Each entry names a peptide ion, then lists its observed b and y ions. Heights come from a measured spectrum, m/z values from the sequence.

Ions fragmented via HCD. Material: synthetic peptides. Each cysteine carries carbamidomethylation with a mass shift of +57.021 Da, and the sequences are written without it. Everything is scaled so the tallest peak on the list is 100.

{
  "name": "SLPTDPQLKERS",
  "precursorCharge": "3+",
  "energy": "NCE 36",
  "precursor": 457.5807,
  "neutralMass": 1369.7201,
  "productMz": [201.123,262.151,380.719,391.194,429.246,486.759,519.289,537.283,585.809,632.373,760.431,857.484,972.511,1073.559],
  "abundance": [11.0,7.0,4.0,13.0,100.0,9.0,26.0,13.0,11.0,37.0,17.0,88.0,11.0,10.0],
  "annotation": ["b2","y2","y6++","y3","y7++","y8++","y4","y9++","y10++","y5","y6","y7","y8","y9"]
}

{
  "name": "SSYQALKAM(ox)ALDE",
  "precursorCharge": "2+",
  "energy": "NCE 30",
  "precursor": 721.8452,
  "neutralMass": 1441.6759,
  "productMz": [148.060,175.071,263.087,338.135,466.193,498.745,534.263,537.230,650.314,665.281,793.376,849.446,906.460,977.497,996.482,1067.519,1105.556],
  "abundance": [35.0,11.0,100.0,16.0,27.0,20.0,17.0,25.0,17.0,15.0,33.0,16.0,32.0,53.0,25.0,30.0,14.0],
  "annotation": ["y1","b2","y2","b3","b4","b9++","b10++","b5","b6","y6","y7","b8","y8","y9","b9","b10","y10"]
}

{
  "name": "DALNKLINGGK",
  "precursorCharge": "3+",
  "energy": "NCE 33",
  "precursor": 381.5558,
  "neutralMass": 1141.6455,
  "productMz": [147.113,187.071,204.134,261.156,300.155,365.235,375.199,422.256,478.798,488.283,601.367,655.377,729.462,843.505],
  "abundance": [69.0,55.0,64.0,74.0,36.0,17.0,100.0,18.0,7.0,75.0,97.0,13.0,28.0,13.0],
  "annotation": ["y1","b2","y2","y3","b3","y7++","y4","y8++","y9++","y5","y6","b6","y7","y8"]
}

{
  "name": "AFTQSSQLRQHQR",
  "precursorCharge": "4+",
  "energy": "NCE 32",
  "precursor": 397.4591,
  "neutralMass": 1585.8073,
  "productMz": [175.119,219.113,220.622,303.178,362.702,380.539,419.244,440.236,483.273,526.789,568.295,570.305,634.334,684.858],
  "abundance": [30.0,6.0,2.0,9.0,5.0,2.0,15.0,8.0,12.0,24.0,7.0,100.0,19.0,7.0],
  "annotation": ["y1","b2","y3++","y2","y5++","y9+++","y6++","y3","y7++","y8++","y4","y9++","y10++","y11++"]
}

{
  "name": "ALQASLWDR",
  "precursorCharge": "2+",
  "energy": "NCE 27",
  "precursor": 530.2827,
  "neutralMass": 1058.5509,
  "productMz": [175.119,185.128,290.146,295.158,313.187,338.674,384.224,438.222,471.256,476.225,494.764,589.309,676.341,747.378,875.437],
  "abundance": [11.0,38.0,14.0,3.0,31.0,3.0,9.0,21.0,3.0,40.0,6.0,20.0,60.0,100.0,73.0],
  "annotation": ["y1","b2","y2","y4++","b3","y5++","b4","y7++","b5","y3","y8++","y4","y5","y6","y7"]
}

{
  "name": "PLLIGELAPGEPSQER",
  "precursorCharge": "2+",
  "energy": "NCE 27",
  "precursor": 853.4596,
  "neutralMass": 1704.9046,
  "productMz": [175.119,211.144,324.228,437.312,494.334,616.305,623.376,736.460,745.348,748.391,802.369,807.497,899.422,904.550,970.459,1083.543,1090.614,1212.585,1269.607,1382.691,1495.775],
  "abundance": [2.0,21.0,35.0,12.0,3.0,16.0,17.0,15.0,1.0,1.0,4.0,25.0,100.0,1.0,40.0,18.0,4.0,8.0,43.0,18.0,6.0],
  "annotation": ["y1","b2","b3","b4","b5","y5","b6","b7","y6","y14++","y7","b8","y8","b9","y9","y10","b11","y11","y12","y13","y14"]
}

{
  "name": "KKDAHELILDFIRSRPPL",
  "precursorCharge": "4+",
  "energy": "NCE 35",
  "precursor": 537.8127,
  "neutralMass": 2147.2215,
  "productMz": [129.102,132.102,229.155,290.664,326.207,355.185,372.224,411.727,468.269,493.301,524.811,550.814,569.341,580.320,582.325,593.009,607.356,608.348,631.351,663.898,674.049,720.440,784.962,853.491,946.523],
  "abundance": [100.0,57.0,14.0,8.0,14.0,15.0,7.0,10.0,9.0,43.0,7.0,17.0,12.0,10.0,8.0,16.0,47.0,7.0,37.0,67.0,45.0,62.0,49.0,5.0,5.0],
  "annotation": ["b2++","y1","y2","b5++","y3","b6++","b3","b7++","b8++","y8++","b9++","y9++","y5","b5","b10++","y15+++","y10++","b15+++","y16+++","y11++","y17+++","y12++","y13++","y14++","y16++"]
}